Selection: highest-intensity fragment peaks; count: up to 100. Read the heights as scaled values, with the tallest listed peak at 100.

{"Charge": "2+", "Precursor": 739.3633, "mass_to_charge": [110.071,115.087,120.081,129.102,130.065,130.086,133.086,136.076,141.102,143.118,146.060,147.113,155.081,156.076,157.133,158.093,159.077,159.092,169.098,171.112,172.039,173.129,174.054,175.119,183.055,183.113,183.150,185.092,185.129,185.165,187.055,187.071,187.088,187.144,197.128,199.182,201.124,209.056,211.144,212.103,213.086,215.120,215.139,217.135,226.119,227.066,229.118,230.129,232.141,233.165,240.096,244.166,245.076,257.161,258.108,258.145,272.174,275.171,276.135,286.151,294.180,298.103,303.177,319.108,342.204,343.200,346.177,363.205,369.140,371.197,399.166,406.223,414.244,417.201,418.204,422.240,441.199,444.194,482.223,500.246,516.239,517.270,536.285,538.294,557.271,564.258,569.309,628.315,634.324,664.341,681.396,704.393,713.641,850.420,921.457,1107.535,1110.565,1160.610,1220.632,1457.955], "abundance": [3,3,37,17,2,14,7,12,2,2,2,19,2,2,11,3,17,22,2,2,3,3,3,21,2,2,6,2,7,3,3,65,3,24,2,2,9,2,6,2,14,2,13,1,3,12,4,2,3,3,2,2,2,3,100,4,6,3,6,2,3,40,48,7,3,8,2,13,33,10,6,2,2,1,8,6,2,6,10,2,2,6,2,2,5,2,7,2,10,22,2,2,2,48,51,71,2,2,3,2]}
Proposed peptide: DAAIWAWFVDAGR
Certainty: 0.99
Competing matches: n/a
Monoisotopic mass: 1476.7150 Da
Matched intensity: 56%
Backbone bonds with an ion: 11 of 12
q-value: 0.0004
Residues the ladder does not order: D1-A2
Annotated peaks:
| m/z | ion |
|---|---|
| 175.12 | y1 |
| 232.14 | y2 |
| 303.18 | y3 |
| 418.20 | y4 |
| 517.27 | y5 |
| 664.34 | y6 |
| 850.42 | y7 |
| 921.46 | y8 |
| 1107.54 | y9 |
| 187.07 | b2 |
| 258.11 | b3 |
| 557.27 | b5 |
| 158.09 | y1-NH3 |
| 286.15 | y3-NH3 |
| 500.25 | y5-NH3 |
| 417.20 | y7-NH3^2+ |
| 240.10 | b3-H2O |
| 159.08 | a2 |
| 157.13 | int(AI-CO) |
| 185.13 | int(AI) |
| 120.08 | imm F |
| 159.09 | imm W |

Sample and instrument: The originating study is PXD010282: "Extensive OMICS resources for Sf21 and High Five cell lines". Organisms in this study: Spodoptera frugiperda and Trichoplusia ni. The sample: strain: Sf21; material: cells; extract: tryptic peptides, high pH reversed-phase prefractionated; method: MaxQuant Andromeda peak list, HCD FTMS. Peptides were produced with trypsin as the protease. Fragment peaks have been charge-reduced to 1+ wherever their charge could be determined.